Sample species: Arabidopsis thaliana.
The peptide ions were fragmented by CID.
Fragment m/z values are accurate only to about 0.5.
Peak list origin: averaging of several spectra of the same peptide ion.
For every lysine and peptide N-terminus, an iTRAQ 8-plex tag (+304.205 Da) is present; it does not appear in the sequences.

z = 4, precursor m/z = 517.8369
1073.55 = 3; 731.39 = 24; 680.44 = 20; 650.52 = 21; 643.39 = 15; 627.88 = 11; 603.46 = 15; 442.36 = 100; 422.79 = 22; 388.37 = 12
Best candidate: LGQAGIDLLKK
Assignment confidence: good
PTMs: only the fixed ones
Elemental formula: C73[13C]21H166N23[15N]3O24
Share of listed intensity explained: 66%
Bonds covered: 4 of 10
Fragment matches:
| m/z | ion |
|---|---|
| 422.79 | b6++ |
| 442.36 | y2++ |
| 603.46 | b3 |
| 731.39 | b5 |